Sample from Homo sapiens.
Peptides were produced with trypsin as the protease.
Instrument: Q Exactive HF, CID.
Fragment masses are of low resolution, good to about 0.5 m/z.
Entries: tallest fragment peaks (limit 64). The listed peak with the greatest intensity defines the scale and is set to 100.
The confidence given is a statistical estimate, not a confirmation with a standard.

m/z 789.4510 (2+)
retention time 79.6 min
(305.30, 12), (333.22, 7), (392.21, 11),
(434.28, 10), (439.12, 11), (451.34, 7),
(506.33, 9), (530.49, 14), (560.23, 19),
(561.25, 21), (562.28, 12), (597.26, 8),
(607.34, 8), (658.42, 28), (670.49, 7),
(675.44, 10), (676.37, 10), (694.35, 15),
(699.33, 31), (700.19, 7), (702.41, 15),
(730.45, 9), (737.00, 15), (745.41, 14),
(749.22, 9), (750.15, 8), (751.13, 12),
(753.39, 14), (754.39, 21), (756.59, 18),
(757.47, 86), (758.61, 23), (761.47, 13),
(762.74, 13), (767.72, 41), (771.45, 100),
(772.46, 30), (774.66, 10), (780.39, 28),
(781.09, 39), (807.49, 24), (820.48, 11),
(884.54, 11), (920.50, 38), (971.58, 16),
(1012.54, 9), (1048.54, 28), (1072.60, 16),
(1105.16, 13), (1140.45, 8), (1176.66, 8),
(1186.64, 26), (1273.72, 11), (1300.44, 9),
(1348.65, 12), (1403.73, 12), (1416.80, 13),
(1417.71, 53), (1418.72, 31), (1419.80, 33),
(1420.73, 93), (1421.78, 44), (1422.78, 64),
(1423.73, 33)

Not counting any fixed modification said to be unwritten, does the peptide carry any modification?
Reportable modification: yes; a TMTpro tag on the N-terminus.

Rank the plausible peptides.
[TMTpro]-SNTSLLQQNLR
Estimated confidence: very strong

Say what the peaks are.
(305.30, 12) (unassigned), (333.22, 7) (unassigned), (392.21, 11) (b_1),
(434.28, 10) (unassigned), (439.12, 11) (unassigned), (451.34, 7) (unassigned),
(506.33, 9) (b_2), (530.49, 14) (unassigned), (560.23, 19) (unassigned),
(561.25, 21) (unassigned), (562.28, 12) (unassigned), (597.26, 8) (unassigned),
(607.34, 8) (b_3), (658.42, 28) (y_5), (670.49, 7) (unassigned),
(675.44, 10) (unassigned), (676.37, 10) (b_4-18), (694.35, 15) (b_4),
(699.33, 31) (unassigned), (700.19, 7) (unassigned), (702.41, 15) (unassigned),
(730.45, 9) (unassigned), (737.00, 15) (unassigned), (745.41, 14) (unassigned),
(749.22, 9) (unassigned), (750.15, 8) (unassigned), (751.13, 12) (unassigned),
(753.39, 14) (unassigned), (754.39, 21) (y_6-17), (756.59, 18) (unassigned),
(757.47, 86) (unassigned), (758.61, 23) (unassigned), (761.47, 13) (unassigned),
(762.74, 13) (unassigned), (767.72, 41) (unassigned), (771.45, 100) (y_6),
(772.46, 30) (y_6 M+1), (774.66, 10) (unassigned), (780.39, 28) (prec-18^2),
(781.09, 39) (unassigned), (807.49, 24) (b_5), (820.48, 11) (unassigned),
(884.54, 11) (y_7), (920.50, 38) (b_6), (971.58, 16) (y_8),
(1012.54, 9) (unassigned), (1048.54, 28) (b_7), (1072.60, 16) (y_9),
(1105.16, 13) (unassigned), (1140.45, 8) (unassigned), (1176.66, 8) (b_8),
(1186.64, 26) (y_10), (1273.72, 11) (b_9-17), (1300.44, 9) (unassigned),
(1348.65, 12) (unassigned), (1403.73, 12) (b_10), (1416.80, 13) (unassigned),
(1417.71, 53) (unassigned), (1418.72, 31) (unassigned), (1419.80, 33) (unassigned),
(1420.73, 93) (unassigned), (1421.78, 44) (unassigned), (1422.78, 64) (unassigned),
(1423.73, 33) (unassigned)

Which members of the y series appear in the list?
y5, y6, y7, y8, y9 and y10.

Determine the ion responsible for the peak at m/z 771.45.
The peak at m/z 771.45 comes from y_6, that is, the last 6 residues (LQQNLR), charge 1+.

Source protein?
Dedicator of cytokinesis protein 1 (DOCK1, Q14185), residues 627 to 637.